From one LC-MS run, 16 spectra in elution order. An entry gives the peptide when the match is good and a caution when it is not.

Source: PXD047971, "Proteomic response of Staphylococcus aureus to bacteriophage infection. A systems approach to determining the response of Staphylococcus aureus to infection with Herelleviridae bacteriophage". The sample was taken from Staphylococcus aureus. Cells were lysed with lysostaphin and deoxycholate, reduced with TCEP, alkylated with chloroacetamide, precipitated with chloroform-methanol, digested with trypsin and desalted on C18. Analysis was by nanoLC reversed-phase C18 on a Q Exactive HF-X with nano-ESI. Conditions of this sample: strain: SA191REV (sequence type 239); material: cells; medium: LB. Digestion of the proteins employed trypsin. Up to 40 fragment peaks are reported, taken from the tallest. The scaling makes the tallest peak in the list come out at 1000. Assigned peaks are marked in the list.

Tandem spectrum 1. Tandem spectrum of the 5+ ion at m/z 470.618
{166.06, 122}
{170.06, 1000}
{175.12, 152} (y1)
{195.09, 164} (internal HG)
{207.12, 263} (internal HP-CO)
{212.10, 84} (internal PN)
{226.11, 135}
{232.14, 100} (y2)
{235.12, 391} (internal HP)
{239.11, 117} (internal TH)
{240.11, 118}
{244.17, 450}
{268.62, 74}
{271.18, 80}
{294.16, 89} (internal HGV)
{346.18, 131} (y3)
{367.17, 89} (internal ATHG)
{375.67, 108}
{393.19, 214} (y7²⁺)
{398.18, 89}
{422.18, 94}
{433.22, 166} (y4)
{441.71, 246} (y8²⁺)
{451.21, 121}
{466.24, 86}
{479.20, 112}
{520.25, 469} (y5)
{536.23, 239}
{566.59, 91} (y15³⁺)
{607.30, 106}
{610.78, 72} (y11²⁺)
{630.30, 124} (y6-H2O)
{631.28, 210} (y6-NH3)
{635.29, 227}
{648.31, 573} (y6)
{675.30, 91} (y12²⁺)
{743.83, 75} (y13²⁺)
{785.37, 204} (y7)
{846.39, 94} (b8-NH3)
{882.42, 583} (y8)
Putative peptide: WATHGVPNHENSHPHQSSNGR (99%)
Backbone bonds with an ion: 12 of 20 | From protein: Glutamine--fructose-6-phosphate aminotransferase [isomerizing] (glmS, P64227)

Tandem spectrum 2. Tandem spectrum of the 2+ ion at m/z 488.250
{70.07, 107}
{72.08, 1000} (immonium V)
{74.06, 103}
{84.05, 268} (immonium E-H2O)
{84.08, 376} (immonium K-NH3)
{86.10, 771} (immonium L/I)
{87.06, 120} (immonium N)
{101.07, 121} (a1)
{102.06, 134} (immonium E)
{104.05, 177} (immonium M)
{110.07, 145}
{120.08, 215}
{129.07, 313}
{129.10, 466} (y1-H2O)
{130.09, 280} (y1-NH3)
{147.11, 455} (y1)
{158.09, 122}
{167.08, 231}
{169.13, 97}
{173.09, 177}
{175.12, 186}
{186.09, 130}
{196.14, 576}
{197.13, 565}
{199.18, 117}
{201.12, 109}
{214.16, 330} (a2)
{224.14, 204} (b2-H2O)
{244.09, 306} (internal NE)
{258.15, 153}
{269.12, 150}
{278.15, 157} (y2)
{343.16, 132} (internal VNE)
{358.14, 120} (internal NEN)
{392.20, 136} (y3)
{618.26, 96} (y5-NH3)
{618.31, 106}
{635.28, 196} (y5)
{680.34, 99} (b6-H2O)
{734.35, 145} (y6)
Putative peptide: QIVNENMK (99%)
Backbone bonds with an ion: 5 of 7 | From protein: Threonine--tRNA ligase (thrS, P67584)

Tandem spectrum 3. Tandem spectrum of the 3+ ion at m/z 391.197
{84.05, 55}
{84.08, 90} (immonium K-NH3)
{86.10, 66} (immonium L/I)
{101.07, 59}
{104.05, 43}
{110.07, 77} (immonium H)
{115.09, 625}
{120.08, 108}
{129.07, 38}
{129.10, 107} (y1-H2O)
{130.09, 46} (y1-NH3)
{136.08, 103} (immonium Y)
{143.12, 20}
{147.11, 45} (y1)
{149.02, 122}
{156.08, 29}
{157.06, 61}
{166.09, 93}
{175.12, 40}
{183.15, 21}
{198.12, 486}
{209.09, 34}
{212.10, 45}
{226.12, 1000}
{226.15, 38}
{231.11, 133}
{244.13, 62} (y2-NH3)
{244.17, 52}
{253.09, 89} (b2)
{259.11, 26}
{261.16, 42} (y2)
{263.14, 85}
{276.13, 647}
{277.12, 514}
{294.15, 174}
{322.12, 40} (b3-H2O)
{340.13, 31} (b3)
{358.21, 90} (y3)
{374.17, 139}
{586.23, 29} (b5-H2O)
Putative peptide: DHSYTPLPNK (90%)
Backbone bonds with an ion: 5 of 9 | From protein: Alanine--tRNA ligase (alaS, P67010)

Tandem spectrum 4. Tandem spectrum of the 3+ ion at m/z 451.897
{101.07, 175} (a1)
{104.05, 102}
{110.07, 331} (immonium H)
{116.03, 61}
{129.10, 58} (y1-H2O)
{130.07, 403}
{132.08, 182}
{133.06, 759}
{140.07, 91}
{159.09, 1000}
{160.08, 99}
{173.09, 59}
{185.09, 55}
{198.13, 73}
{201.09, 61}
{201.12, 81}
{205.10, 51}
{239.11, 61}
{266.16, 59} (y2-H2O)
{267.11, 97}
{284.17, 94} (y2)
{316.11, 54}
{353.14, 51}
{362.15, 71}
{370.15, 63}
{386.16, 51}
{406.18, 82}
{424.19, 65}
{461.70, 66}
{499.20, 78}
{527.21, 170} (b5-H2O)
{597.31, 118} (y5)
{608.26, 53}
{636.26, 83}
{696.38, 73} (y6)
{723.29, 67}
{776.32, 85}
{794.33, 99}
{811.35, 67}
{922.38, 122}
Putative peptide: QTAEDIVNQAHK (90%)
Backbone bonds with an ion: 3 of 11 | From protein: Ribonuclease Y (rny, P67277)

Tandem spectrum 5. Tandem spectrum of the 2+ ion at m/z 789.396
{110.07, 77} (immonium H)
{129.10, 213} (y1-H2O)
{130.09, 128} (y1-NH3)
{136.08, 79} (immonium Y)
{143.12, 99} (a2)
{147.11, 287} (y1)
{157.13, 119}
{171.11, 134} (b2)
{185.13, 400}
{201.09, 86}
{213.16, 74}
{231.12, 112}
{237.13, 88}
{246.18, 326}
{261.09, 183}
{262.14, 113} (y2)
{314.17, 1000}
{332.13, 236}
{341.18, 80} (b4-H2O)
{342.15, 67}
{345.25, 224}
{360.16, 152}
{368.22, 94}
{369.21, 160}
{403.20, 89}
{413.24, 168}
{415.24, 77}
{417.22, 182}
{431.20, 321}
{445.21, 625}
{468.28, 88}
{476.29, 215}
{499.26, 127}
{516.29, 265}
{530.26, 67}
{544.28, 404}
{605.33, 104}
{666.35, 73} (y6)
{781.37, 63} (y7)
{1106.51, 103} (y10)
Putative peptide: VASTITSHDAGYLDK (90%)
Backbone bonds with an ion: 6 of 14 | From protein: Formate acetyltransferase (pflB, Q99WZ7)

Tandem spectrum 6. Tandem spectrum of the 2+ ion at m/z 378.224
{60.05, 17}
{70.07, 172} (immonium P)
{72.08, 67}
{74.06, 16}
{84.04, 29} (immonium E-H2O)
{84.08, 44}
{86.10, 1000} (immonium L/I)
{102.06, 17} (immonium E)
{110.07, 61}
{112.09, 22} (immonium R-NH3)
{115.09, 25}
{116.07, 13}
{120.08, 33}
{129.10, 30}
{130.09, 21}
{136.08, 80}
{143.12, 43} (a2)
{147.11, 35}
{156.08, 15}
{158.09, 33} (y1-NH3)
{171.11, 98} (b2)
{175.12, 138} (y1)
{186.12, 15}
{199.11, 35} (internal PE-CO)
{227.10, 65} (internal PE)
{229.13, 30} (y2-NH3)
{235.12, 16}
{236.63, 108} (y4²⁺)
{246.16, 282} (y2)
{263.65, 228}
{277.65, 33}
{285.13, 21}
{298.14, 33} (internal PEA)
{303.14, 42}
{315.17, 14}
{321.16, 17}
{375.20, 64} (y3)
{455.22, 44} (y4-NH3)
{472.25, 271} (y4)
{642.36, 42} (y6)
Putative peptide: LGLPEAR (99%)
Backbone bonds with an ion: 6 of 6

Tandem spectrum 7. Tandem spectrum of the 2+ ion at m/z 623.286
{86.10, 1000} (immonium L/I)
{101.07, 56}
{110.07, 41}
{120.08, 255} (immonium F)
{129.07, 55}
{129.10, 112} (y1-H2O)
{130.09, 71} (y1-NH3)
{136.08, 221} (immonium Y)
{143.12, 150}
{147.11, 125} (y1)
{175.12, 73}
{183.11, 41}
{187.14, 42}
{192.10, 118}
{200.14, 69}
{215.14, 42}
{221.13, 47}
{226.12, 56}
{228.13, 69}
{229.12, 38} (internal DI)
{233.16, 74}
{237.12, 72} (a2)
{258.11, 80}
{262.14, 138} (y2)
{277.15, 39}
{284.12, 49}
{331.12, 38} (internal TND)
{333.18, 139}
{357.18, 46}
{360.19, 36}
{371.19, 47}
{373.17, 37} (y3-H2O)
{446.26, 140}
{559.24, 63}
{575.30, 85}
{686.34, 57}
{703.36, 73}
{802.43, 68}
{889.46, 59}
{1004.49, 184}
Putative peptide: YTFTNDIEDK (60%)
Probable second peptide in the scan: AGINSVQELADK (2+), giving b2 129.07, y3 333.18, y4 446.26, y5 575.30, y6 703.36, y7 802.43, y8 889.46

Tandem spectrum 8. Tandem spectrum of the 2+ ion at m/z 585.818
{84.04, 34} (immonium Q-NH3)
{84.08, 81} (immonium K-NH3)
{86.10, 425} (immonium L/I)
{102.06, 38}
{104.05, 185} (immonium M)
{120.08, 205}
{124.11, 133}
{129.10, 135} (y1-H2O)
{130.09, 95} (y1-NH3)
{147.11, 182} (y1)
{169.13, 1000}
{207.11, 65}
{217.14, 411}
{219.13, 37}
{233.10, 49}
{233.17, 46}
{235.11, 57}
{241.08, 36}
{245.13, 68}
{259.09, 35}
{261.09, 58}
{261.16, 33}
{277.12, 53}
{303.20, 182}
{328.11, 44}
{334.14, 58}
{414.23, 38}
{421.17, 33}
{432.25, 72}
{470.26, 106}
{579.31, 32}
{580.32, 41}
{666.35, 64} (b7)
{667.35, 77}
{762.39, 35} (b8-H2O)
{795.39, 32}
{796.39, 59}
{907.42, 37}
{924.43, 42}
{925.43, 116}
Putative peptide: QPINGVGNIMK (60%)
Probable second peptide in the scan: LMEESFEGVK (2+), giving b2 245.13, y3 303.20, y4 432.25, y5 579.31, y7 795.39, y8 924.43

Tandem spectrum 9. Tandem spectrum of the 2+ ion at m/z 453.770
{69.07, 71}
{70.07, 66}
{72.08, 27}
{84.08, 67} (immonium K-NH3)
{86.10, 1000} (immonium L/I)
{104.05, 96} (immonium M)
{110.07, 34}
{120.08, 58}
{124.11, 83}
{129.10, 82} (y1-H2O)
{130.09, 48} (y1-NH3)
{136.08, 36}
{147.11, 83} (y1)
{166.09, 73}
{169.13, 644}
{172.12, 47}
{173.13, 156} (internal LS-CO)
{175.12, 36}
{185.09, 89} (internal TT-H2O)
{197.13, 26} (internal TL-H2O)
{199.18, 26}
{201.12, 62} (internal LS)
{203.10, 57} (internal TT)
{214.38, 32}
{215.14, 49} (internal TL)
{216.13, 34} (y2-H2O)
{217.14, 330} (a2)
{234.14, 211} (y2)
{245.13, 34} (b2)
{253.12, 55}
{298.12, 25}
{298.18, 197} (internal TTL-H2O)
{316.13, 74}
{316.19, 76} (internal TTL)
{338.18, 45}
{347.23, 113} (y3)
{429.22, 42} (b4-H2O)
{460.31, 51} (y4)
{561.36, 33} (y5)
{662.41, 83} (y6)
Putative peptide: IMTTLLSK (99%)
Backbone bonds with an ion: 6 of 7

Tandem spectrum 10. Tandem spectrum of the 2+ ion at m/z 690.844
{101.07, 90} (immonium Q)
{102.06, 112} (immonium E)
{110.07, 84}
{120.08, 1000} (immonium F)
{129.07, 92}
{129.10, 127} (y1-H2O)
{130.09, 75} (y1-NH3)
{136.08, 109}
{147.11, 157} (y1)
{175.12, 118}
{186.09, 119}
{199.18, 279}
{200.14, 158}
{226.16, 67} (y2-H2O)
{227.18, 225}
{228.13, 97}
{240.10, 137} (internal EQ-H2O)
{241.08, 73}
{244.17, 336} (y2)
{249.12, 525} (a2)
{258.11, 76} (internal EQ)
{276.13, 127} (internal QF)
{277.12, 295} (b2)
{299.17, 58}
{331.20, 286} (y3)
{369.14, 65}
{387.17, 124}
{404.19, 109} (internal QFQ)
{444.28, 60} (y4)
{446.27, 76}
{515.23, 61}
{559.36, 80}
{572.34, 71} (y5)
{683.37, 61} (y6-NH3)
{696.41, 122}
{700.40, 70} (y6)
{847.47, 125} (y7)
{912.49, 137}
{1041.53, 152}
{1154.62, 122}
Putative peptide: FEEQFQQLSPK (99%)
Backbone bonds with an ion: 8 of 10 | From protein: Type VII secretion system extracellular protein A (esxA, Q99WU4)
Probable second peptide in the scan: LLIESEHLTVAR (2+), giving y1 175.12, b2 227.18, y4 446.27, y5 559.36, y6 696.41, y8 912.49, y9 1041.53, y10 1154.62

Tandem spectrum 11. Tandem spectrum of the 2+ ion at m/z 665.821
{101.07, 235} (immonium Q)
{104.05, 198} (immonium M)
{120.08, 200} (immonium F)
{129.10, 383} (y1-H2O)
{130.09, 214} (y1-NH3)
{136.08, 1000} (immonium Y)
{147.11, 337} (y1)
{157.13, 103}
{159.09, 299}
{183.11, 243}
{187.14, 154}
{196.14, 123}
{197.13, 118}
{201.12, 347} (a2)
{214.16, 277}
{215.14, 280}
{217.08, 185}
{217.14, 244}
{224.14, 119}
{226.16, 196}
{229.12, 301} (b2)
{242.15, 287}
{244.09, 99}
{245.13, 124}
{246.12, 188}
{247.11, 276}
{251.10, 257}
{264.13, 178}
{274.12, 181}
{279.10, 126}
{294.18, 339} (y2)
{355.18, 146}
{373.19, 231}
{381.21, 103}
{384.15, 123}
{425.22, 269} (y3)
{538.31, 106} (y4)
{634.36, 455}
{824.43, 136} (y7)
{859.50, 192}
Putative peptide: IDYDGQTIMFK (99%)
Backbone bonds with an ion: 6 of 10

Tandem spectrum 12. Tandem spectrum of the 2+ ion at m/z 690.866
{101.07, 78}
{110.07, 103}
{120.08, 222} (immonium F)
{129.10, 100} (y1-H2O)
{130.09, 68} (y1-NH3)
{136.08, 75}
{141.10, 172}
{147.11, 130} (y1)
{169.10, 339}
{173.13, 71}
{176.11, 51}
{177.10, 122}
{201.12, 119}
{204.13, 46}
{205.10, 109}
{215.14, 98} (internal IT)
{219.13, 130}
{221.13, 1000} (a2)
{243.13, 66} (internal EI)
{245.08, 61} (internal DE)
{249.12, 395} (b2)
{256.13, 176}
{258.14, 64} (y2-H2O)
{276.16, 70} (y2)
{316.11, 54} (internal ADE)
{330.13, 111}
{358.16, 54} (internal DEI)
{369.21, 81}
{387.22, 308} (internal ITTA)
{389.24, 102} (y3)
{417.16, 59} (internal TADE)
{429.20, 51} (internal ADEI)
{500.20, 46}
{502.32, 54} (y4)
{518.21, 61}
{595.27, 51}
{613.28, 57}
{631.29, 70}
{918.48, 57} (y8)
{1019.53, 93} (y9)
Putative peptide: TFITTADEIIEK (99%)
Backbone bonds with an ion: 7 of 11

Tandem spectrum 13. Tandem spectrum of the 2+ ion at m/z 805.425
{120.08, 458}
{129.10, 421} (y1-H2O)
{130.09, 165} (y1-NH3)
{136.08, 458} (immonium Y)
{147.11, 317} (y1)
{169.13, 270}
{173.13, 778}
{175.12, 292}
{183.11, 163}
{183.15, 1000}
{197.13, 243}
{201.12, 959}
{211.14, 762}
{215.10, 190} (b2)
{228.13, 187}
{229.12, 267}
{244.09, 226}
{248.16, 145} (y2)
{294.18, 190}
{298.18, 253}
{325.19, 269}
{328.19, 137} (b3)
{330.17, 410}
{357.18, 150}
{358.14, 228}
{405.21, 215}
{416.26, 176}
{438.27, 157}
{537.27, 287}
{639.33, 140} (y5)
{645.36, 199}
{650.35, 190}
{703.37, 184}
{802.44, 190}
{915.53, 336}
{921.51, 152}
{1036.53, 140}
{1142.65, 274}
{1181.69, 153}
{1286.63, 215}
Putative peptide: VDIAGSVESIYDITK (90%)
Backbone bonds with an ion: 5 of 14

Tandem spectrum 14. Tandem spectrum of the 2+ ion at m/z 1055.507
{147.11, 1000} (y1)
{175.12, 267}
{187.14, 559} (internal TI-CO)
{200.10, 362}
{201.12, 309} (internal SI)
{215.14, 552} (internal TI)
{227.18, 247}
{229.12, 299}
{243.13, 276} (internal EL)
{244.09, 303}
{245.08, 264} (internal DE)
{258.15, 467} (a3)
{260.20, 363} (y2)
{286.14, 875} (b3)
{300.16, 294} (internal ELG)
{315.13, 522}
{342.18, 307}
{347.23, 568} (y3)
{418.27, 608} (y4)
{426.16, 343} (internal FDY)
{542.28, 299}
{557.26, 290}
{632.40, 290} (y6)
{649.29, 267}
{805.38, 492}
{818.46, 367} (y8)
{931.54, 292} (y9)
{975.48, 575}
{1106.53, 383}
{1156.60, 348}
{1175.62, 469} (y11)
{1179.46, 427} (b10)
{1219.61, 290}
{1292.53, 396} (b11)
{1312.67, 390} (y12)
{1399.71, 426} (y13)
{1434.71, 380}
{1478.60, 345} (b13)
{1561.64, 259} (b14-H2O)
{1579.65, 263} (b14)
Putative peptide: DGIFDYSHDELGETIASIK (99%)
Backbone bonds with an ion: 12 of 18

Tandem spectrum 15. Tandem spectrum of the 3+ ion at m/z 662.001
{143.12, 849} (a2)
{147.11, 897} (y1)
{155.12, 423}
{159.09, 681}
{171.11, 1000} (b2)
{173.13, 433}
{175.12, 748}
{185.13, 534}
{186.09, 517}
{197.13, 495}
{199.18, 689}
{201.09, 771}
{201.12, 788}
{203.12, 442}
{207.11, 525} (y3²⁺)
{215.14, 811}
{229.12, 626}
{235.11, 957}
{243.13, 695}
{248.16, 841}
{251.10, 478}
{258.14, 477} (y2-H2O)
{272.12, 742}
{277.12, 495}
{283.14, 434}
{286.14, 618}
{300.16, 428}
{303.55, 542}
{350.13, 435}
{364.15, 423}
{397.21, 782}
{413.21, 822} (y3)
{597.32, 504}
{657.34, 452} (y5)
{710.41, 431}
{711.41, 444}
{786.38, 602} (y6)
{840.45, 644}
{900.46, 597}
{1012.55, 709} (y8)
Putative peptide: VAVMNEDNVIIEMIHEK (90%)
Backbone bonds with an ion: 6 of 16 | From protein: Aspartate 1-decarboxylase (panD, P65664)

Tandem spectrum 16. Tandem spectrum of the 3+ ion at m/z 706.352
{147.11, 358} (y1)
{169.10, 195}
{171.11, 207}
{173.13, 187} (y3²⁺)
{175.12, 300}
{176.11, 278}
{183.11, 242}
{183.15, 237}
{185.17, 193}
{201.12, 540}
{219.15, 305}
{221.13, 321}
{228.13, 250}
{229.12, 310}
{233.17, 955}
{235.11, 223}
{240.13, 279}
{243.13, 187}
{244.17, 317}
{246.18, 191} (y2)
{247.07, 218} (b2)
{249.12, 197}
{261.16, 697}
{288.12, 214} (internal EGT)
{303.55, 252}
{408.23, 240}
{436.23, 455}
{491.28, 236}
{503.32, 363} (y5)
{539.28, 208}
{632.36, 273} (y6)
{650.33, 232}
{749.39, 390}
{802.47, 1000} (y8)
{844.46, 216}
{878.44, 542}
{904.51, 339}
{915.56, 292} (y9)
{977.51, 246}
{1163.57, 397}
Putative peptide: MDYSEYGGSVLLGLEGTVVK (90%)
Backbone bonds with an ion: 8 of 19 | From protein: Phosphate acyltransferase (plsX, P65738)
Probable second peptide in the scan: FTGEVEVVDGGFR (2+), giving y1 175.12, b2 249.12, y4 436.23, y6 650.33, y7 749.39, y8 878.44, y9 977.51, y11 1163.57